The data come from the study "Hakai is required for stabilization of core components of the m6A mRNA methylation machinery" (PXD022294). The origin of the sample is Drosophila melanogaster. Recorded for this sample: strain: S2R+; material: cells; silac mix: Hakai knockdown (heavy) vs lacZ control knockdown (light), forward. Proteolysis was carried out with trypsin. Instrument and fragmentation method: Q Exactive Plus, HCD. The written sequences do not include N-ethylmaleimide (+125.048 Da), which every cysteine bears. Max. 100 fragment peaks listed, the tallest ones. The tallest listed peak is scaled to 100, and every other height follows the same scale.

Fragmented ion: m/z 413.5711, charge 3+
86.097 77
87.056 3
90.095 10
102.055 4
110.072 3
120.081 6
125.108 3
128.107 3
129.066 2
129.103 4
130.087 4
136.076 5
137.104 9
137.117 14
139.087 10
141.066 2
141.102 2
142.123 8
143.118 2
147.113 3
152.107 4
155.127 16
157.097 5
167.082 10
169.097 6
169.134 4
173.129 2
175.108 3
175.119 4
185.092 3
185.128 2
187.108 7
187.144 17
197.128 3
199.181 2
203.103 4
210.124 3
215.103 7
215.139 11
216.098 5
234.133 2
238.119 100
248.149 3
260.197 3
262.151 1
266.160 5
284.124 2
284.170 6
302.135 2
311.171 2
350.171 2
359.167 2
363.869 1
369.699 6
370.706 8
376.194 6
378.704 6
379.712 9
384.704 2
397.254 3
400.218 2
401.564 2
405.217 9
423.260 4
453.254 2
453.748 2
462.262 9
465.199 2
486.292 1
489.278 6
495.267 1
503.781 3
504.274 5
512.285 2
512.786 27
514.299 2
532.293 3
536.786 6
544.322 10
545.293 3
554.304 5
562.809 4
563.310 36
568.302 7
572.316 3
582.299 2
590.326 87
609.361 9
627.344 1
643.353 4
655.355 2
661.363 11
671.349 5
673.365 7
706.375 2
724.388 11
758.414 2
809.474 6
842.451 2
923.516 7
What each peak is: 155.127 = y1 | 284.170 = y2 | 397.254 = y3 | 544.322 = y4 | 673.365 = y5 | 809.474 = y6 | 923.516 = y7 | 462.262 = y7^2 | 512.786 = y8^2 | 563.310 = y9^2 | 215.139 = b2 | 842.451 = b7 | 137.117 = y1-H2O | 266.160 = y2-H2O | 655.355 = y5-H2O | 453.254 = y7-H2O^2 | 453.748 = y7-NH3^2 | 503.781 = y8-H2O^2 | 504.274 = y8-NH3^2 | 554.304 = y9-H2O^2 | 197.128 = b2-H2O | 187.144 = a2 | 86.097 = imm(L/I) | 87.056 = imm(N) | 102.055 = imm(E) | 120.081 = imm(F)
Leading candidate: LTTNK(+8.01)EFLEK(+8.01)
Conf.: 0.99
Other contenders: n/a
Mods: a heavy SILAC label on K5 and a heavy SILAC label on K10 | Formula: C43[13C]12H91N9[15N]4O18 | Matched intensity: 37% | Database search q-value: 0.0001 | Organism: Drosophila melanogaster | Precursor neutral mass: 1237.691 Da | Stretches of unproven order: none